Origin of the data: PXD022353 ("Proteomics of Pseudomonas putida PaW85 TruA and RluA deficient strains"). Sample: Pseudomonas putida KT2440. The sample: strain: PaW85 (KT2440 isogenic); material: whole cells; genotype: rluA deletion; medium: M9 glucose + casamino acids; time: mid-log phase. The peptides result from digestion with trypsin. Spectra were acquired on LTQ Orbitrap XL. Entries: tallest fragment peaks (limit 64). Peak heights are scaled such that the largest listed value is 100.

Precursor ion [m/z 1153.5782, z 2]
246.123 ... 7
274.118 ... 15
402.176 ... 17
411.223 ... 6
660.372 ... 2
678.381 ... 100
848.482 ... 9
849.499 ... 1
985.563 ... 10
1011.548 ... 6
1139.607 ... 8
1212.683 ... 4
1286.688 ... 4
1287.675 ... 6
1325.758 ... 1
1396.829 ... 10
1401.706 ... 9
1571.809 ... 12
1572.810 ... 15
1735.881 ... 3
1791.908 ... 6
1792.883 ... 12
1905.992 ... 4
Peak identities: 411.223 y3; 678.381 y6; 848.482 y8; 1011.548 y9; 1139.607 y11; 1401.706 y13; 1571.809 y15; 274.118 b2; 402.176 b3; 660.372 y6-H2O; 246.123 a2; 1572.810 y15 isotope
Interpretation: SWQLGYGLDFGAYGIPGLTYK
Est. probability: 99%
Precursor mass error: -0.0 ppm | Matched intensity: 77% | Bonds covered: 9 of 20 | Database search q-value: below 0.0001 | From protein: Outer-membrane porin D (oprQ, Q88R66) | Position in protein: 337-357 | Protein's organism: Pseudomonas putida | Neutral mass: 2305.142 Da | Order taken from the database: S1-W2, L4-Y6, G7-L8, D9-F10, G11-A12, G14-I15, P16-L18, T19-K21